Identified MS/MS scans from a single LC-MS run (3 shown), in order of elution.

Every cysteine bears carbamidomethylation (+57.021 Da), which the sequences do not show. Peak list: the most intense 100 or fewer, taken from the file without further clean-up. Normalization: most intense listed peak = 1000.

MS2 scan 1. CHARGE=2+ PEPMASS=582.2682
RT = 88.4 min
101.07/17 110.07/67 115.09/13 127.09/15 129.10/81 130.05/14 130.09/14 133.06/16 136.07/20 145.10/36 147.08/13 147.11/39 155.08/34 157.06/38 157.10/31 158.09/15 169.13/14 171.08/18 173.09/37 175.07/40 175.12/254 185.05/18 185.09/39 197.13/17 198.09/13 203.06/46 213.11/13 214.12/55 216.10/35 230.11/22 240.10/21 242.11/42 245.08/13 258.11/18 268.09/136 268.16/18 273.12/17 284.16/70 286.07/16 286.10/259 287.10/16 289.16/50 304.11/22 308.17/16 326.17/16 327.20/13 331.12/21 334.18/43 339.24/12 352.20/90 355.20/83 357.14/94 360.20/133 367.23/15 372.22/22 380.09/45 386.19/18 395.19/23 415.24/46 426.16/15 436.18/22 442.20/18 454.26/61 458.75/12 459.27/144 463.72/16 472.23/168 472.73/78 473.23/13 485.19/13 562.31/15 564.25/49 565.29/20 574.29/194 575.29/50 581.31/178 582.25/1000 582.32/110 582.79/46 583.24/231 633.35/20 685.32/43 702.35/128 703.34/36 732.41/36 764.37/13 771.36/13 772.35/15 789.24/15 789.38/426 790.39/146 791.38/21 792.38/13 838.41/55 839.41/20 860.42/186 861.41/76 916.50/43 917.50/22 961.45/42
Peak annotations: 175.12 -> y1, 289.16 -> y2, 360.20 -> y3, 459.27 -> y4, 574.29 -> y5, 702.35 -> y6, 789.38 -> y7, 395.19 -> y7^2, 860.42 -> y8, 203.06 -> b2, 304.11 -> b3, 158.09 -> y1-NH3, 685.32 -> y6-NH3, 772.35 -> y7-NH3, 386.19 -> y7-H2O^2, 472.23 -> y9-H2O^2, 185.05 -> b2-H2O, 286.10 -> b3-H2O, 357.14 -> b4-H2O, 175.07 -> a2, 145.10 -> internal-TA-CO, 155.08 -> internal-TA-H2O, 173.09 -> internal-TA, 198.09 -> internal-SQ-H2O, 216.10 -> internal-SQ, 331.12 -> internal-SQD, 101.07 -> immonium Q, 287.10 -> b3-H2O+i, 472.73 -> y9-H2O^2+i, 473.23 -> y9-H2O^2+2i, 575.29 -> y5+i, 790.39 -> y7+i
Peptide call: DSTASQDVANR 99%
Chemical formula: C44H74N16O21; Bonds covered: 9 of 10

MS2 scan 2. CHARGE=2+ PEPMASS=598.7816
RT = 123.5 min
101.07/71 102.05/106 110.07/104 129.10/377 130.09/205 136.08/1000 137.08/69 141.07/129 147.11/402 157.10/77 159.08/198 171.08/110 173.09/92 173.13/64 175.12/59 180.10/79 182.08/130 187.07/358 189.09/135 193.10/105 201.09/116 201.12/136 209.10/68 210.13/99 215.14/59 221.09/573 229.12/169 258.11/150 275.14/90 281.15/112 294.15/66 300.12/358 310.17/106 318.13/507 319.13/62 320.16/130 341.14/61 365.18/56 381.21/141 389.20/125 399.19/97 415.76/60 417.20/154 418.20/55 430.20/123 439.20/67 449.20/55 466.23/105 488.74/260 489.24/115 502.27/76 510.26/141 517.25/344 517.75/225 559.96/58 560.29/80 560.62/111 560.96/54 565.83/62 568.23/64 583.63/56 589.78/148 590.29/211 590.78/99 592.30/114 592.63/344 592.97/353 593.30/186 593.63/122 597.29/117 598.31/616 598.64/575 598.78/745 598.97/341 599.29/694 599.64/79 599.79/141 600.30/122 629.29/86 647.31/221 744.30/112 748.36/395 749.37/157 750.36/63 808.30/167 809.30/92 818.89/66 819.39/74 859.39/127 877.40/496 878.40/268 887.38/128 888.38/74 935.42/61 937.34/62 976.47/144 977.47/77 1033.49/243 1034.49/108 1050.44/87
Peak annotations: 147.11 -> y1, 310.17 -> y2, 381.21 -> y3, 510.26 -> y4, 647.31 -> y5, 748.36 -> y6, 877.40 -> y7, 439.20 -> y7^2, 976.47 -> y8, 488.74 -> y8^2, 1033.49 -> y9, 517.25 -> y9^2, 221.09 -> b2, 320.16 -> b3, 449.20 -> b4, 887.38 -> b8, 1050.44 -> b9, 129.10 -> y1-H2O, 130.09 -> y1-NH3, 859.39 -> y7-H2O, 430.20 -> y7-H2O^2, 193.10 -> a2, 589.78 -> precursor-H2O^2, 598.78 -> precursor^2, 157.10 -> internal-GV, 173.09 -> internal-EA-CO, 201.09 -> internal-EA, 201.12 -> internal-VE-CO, 229.12 -> internal-VE, 102.05 -> immonium E, 110.07 -> immonium H, 136.08 -> immonium Y, 137.08 -> immonium Y+i, 489.24 -> y8^2+i, 517.75 -> y9^2+i, 599.29 -> precursor^2+i, 749.37 -> y6+i, 878.40 -> y7+i, 888.38 -> b8+i, 977.47 -> y8+i
Peptide call: YGVETHEAYK 99%
Chemical formula: C54H77N13O18; Bonds covered: 9 of 9

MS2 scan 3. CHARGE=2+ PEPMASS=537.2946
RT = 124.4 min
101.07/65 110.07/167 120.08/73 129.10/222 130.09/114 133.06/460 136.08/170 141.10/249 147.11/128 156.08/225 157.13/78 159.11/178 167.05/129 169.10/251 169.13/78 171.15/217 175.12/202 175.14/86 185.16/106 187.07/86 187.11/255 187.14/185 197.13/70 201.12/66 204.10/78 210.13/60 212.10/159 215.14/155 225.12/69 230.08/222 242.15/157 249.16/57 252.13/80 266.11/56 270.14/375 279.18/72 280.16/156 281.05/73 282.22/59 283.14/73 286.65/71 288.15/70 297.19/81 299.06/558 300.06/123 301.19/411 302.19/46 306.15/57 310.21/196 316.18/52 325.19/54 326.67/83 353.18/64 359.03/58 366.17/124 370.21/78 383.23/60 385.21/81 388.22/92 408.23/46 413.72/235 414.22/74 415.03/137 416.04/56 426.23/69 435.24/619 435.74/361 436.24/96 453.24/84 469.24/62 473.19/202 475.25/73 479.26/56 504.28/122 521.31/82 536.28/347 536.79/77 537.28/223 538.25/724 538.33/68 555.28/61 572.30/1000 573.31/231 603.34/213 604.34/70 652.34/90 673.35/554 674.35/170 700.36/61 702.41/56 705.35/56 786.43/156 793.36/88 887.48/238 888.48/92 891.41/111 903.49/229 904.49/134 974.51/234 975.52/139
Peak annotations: 147.11 -> y1, 301.19 -> y3, 388.22 -> y4, 475.25 -> y5, 572.30 -> y6, 286.65 -> y6^2, 673.35 -> y7, 786.43 -> y8, 887.48 -> y9, 974.51 -> y10, 187.11 -> b2, 288.15 -> b3, 129.10 -> y1-H2O, 130.09 -> y1-NH3, 370.21 -> y4-H2O, 385.21 -> y8-NH3^2, 435.24 -> y9-H2O^2, 169.10 -> b2-H2O, 270.14 -> b3-H2O, 383.23 -> b4-H2O, 159.11 -> a2, 316.18 -> internal-TLT, 302.19 -> y3+i, 435.74 -> y9-H2O^2+i, 436.24 -> y9-H2O^2+2i, 573.31 -> y6+i, 674.35 -> y7+i, 888.48 -> y9+i, 975.52 -> y10+i
Peptide call: VSTLTPSSPGK 99%
Chemical formula: C46H80N12O17; Bonds covered: 9 of 10

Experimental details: Sampled organism(s): Homo sapiens. Experimental condition: extract: multidrug inhibitor bead kinase enrichment; method: 2 m monolithic silica-C18 column, Q Exactive. The experiment used HCD for fragmentation.